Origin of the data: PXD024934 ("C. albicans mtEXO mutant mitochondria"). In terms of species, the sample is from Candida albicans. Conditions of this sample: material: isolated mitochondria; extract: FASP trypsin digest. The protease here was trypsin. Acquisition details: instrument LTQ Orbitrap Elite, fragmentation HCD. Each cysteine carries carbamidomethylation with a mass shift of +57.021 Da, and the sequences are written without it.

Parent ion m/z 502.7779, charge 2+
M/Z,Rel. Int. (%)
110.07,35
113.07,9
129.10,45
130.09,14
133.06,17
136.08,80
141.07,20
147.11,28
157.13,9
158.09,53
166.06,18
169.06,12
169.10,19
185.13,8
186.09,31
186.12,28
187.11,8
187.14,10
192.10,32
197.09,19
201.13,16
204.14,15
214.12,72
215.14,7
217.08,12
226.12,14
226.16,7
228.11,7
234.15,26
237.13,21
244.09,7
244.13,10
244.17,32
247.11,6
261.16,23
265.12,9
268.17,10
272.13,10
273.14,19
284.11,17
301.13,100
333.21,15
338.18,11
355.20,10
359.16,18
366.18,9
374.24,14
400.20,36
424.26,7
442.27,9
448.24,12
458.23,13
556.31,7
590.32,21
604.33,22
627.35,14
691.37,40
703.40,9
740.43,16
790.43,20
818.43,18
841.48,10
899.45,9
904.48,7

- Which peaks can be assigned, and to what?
  y1 147.11, y2 244.17, y4 442.27, y5 556.31, y6 627.35, y7 740.43, y8 841.48, b2 265.12, y1-H2O 129.10, y1-NH3 130.09, y2-H2O 226.16, y4-H2O 424.26, b2-H2O 247.11, a2 237.13, imm(Y) 136.08

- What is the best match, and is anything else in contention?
  YTIANPTPK, secure, 99%
Looks chimeric with: VNVSGVDVSK, charge 2, m/z 502.28; its peaks: b2 214.12, y2 234.15, y3 333.21, y4 448.24, y6 604.33, y7 691.37, y8 790.43, y9 904.48